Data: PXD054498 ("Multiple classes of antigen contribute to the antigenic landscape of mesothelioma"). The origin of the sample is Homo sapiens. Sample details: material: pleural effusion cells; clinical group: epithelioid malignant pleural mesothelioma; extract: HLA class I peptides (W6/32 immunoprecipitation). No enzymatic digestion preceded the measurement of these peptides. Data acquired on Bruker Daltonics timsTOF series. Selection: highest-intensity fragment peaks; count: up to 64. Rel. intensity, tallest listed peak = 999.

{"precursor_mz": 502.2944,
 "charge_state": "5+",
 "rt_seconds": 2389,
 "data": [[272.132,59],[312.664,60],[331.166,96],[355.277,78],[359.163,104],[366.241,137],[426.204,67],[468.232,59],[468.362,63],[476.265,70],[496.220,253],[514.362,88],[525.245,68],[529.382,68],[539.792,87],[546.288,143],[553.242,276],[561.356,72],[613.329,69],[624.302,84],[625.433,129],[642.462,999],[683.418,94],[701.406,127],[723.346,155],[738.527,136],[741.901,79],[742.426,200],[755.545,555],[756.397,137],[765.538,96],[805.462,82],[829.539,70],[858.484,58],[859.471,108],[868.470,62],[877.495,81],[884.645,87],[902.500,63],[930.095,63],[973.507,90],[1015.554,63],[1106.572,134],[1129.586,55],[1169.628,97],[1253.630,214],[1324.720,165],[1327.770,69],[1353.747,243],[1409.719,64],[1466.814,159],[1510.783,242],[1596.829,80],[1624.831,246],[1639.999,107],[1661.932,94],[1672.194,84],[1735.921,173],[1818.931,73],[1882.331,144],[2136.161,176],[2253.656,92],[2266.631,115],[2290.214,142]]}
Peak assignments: y5 = 642.462; y6 = 755.545; b5 = 553.242; b4 = 496.220; b15 = 1624.831; b14 = 1510.783; b11 = 1253.630; b7 = 723.346; y6-17 = 738.527; b10 = 1106.572; y5-17 = 625.433; y14-17 = 1639.999; b3 = 359.163; a3 = 331.166; a15 = 1596.829; a5 = 525.245; y4 = 529.382; b8^2 = 426.204; b2 = 272.132; a4 = 468.232
Suggested sequence: RDSHGVAQVRFVTGNKILRILK
Certainty: firm, 99%
Lower-ranked matches: none found
Mods: none
Elemental formula: C111H191N37O29
Error: -10.0 ppm
Source protein: Small ribosomal subunit protein uS15 (RPS13, P62277)
Location: 55-76
Species: Homo sapiens
Precursor neutral mass: 2506.436 Da
Stretches of unproven order: R1-D2, V6-A7, V9-R10, V12-G14, R19-K22